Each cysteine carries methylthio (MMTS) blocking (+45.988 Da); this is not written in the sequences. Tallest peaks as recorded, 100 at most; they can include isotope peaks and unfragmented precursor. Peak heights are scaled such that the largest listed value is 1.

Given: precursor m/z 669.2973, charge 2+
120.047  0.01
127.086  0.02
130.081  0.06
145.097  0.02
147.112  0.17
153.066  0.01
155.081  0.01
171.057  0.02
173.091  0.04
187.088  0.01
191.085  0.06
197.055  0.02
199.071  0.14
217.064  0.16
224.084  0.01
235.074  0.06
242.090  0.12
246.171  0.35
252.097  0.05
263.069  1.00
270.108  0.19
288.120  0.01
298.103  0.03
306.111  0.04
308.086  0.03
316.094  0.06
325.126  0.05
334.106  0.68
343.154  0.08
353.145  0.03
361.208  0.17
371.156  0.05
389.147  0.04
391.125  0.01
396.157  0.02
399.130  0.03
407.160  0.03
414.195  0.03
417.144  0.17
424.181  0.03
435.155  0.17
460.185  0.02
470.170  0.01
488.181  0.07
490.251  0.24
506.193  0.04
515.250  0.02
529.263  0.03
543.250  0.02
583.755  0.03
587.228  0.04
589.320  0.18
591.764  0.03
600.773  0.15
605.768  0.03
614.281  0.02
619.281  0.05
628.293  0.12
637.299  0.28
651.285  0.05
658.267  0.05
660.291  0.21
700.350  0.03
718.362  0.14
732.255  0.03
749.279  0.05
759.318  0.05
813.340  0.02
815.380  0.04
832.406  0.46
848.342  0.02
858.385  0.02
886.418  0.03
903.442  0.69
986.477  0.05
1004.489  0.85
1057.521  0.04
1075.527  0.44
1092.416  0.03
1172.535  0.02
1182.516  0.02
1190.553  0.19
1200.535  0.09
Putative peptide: M[+15.9949]DATANEVEDVK
Confidence: 0.99
Close rivals: n/a
Mods: oxidation on M1
Monoisotopic mass: 1336.5817 Da
Precursor mass error: -1.2 ppm
Intensity explained: 77%
Bond coverage: 11 of 11
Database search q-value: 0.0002
Source protein: protein disulfide-isomerase (HPBE_LOCUS6202, A0A183FHF8)
Observed mass: 1336.580 Da
Order not shown by the fragments: none
Annotated peaks: [(120.047, "a1+"), (145.097, "int. AT-CO"), (147.112, "y1+"), (155.081, "int. AT-H2O"), (173.091, "int. AT"), (199.071, "b2-CH4SO+"), (235.074, "a2+"), (263.069, "b2+"), (270.108, "b3-CH4SO+"), (288.120, "int. DAT"), (306.111, "a3+"), (316.094, "b3-H2O+"), (334.106, "b3+"), (361.208, "y3+"), (371.156, "b4-CH4SO+"), (407.160, "a4+"), (414.195, "int. ANEV"), (417.144, "b4-H2O+"), (435.155, "b4+"), (488.181, "b5-H2O+"), (490.251, "y4+"), (506.193, "b5+"), (529.263, "y10-H2O++"), (589.320, "y5+"), (637.299, "precursor-CH4SO++"), (660.291, "precursor-H2O++"), (700.350, "y6-H2O+"), (718.362, "y6+"), (732.255, "b7-NH3+"), (749.279, "b7+"), (815.380, "y7-NH3+"), (832.406, "y7+"), (848.342, "b8+"), (886.418, "y8-NH3+"), (903.442, "y8+"), (986.477, "y9-H2O+"), (1004.489, "y9+"), (1057.521, "y10-H2O+"), (1075.527, "y10+"), (1092.416, "b10+"), (1172.535, "y11-H2O+"), (1190.553, "y11+")]

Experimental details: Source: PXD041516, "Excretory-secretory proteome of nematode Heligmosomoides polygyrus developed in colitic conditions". This one is from Heligmosomoides polygyrus bakeri. Sample conditions: material: excretory-secretory products; time: L4 stage (6 days post infection). The protease here was trypsin. Measured on LTQ Orbitrap Elite.